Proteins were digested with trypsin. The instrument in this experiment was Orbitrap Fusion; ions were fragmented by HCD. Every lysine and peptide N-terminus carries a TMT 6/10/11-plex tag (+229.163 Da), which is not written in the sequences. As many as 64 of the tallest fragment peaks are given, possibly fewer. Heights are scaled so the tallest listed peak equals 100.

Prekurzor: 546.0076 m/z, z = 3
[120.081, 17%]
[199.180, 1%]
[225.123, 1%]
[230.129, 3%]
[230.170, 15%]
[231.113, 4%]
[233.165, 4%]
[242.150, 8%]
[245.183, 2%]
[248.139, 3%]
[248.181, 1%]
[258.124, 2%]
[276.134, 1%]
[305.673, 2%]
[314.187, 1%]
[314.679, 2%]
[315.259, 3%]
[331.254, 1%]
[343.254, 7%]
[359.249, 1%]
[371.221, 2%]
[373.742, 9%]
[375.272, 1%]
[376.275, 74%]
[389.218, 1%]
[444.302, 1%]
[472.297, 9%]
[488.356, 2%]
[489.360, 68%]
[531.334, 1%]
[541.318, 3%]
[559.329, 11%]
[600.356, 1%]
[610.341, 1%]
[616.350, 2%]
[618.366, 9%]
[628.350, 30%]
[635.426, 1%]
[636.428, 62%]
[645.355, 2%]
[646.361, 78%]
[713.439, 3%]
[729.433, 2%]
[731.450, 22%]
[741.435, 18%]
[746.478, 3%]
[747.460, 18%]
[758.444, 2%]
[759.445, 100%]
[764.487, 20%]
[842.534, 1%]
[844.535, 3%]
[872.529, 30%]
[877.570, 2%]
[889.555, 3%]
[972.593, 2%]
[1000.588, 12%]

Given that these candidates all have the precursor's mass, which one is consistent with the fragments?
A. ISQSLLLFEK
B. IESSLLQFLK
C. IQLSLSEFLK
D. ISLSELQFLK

Choice B, IESSLLQFLK. The matched b and y ions number 2 for A, 13 for B, 6 for C and 10 for D.

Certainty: confident, 99%
Fragment assignments: 376.275 y1, 489.360 y2, 245.183 y2²⁺, 636.428 y3, 764.487 y4, 877.570 y5, 343.254 b1, 472.297 b2, 559.329 b3, 646.361 b4, 759.445 b5, 872.529 b6, 1000.588 b7, 359.249 y1-NH3, 746.478 y4-H2O, 747.460 y4-NH3, 541.318 b3-H2O, 628.350 b4-H2O, 741.435 b5-H2O, 315.259 a1, 444.302 a2, 531.334 a3, 618.366 a4, 731.450 a5, 844.535 a6, 972.593 a7, 242.150 internal LQ, 248.139 internal QF-CO, 276.134 internal QF, 389.218 internal LQF, 120.081 imm. F, 230.170 intact tag